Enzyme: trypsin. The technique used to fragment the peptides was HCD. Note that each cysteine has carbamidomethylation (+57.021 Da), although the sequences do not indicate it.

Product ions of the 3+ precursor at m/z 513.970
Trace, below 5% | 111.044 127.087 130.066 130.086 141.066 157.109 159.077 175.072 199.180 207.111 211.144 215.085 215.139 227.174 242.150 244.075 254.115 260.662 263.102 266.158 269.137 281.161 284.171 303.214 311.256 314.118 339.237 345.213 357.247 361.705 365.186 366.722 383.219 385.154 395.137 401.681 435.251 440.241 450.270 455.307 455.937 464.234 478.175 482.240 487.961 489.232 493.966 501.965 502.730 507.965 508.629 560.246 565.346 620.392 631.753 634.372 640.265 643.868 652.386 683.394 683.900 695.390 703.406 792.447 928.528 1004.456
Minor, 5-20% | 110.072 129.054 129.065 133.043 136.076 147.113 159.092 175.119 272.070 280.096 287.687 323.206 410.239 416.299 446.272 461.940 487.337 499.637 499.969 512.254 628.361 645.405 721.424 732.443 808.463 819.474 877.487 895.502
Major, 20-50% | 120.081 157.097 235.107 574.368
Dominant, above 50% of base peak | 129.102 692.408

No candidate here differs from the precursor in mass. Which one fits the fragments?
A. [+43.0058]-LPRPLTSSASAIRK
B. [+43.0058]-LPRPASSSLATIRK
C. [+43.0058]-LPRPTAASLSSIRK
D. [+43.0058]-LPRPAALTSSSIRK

Choice A ([+43.0058]-LPRPLTSSASAIRK). Series b and y, matched ions: 17 for A, 6 for B, 6 for C and 7 for D.

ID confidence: 0.99
What each peak is: 147.11 -> y1+; 303.21 -> y2+; 416.30 -> y3+; 487.34 -> y4+; 574.37 -> y5+; 287.69 -> y5++; 645.41 -> y6+; 323.21 -> y6++; 732.44 -> y7+; 366.72 -> y7++; 819.47 -> y8+; 410.24 -> y8++; 692.41 -> y13++; 461.94 -> y13+++; 157.10 -> b1+; 620.39 -> b5+; 808.46 -> b7+; 895.50 -> b8+; 130.09 -> y1-NH3+; 683.90 -> y13-NH3++; 877.49 -> b8-H2O+; 129.10 -> a1+; 507.97 -> precursor-H2O+++; 141.07 -> internal-SA-H2O; 159.08 -> internal-SA; 175.07 -> internal-SS; 211.14 -> internal-PL; 215.14 -> internal-LT; 565.35 -> internal-PRPLT